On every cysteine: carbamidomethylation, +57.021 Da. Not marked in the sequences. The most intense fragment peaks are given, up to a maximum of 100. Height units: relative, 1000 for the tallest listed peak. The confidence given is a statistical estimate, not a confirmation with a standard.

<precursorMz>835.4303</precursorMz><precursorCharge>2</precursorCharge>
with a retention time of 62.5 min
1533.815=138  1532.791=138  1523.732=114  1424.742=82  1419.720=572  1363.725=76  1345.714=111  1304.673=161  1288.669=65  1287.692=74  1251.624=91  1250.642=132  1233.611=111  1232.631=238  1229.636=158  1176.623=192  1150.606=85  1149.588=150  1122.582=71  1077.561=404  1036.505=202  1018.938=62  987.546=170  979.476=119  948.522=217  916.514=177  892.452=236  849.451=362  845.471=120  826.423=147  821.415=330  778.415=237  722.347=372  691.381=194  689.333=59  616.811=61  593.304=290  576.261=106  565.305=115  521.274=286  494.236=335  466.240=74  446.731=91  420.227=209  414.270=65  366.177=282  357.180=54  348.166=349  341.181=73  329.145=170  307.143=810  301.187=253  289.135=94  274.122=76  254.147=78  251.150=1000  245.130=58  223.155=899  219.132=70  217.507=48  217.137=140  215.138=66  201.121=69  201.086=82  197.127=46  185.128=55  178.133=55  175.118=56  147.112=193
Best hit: HLDQVEVASGLTLCK
Confidence in the match: 0.99
Modifications: only the fixed ones; Molecular formula: C71H120N20O24S; Calculated monoisotopic mass: 1668.8505 Da; Precursor mass error: -2.7 ppm; Backbone bonds with an ion: 14 of 14; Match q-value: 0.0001; Peptide ends: one end was not made by the enzyme; Order not fixed by the main ion series: none
Marked peaks:
m/z 147.112: y_1
m/z 197.127: int(LT-H2O)
m/z 215.138: int(LT)
m/z 223.155: a_2
m/z 251.150: b_2
m/z 274.122: int(LC)
m/z 289.135: y_2-H2O
m/z 307.143: y_2
m/z 348.166: b_3-H2O
m/z 366.177: b_3
m/z 420.227: y_3
m/z 446.731: b_8++
m/z 466.240: a_4
m/z 494.236: b_4
m/z 521.274: y_4
m/z 565.305: a_5
m/z 593.304: b_5
m/z 616.811: b_12-H2O++
m/z 691.381: y_6
m/z 722.347: b_6
m/z 778.415: y_7
m/z 821.415: b_7
m/z 826.423: precursor-H2O++
m/z 849.451: y_8
m/z 892.452: b_8
m/z 948.522: y_9
m/z 979.476: b_9
m/z 1036.505: b_10
m/z 1077.561: y_10
m/z 1149.588: b_11
m/z 1176.623: y_11
m/z 1232.631: b_12-H2O
m/z 1233.611: b_12-NH3
m/z 1250.642: b_12
m/z 1345.714: b_13-H2O
m/z 1363.725: b_13
m/z 1419.720: y_13
m/z 1532.791: y_14

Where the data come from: The specimen is from Homo sapiens. Conditions of this sample: material: retinal pigment epithelium, organelle-enriched fraction; clinical group: early AMD (Minnesota Grading System stage 2). The protease used was trypsin. The measurements were made on Orbitrap Fusion Lumos.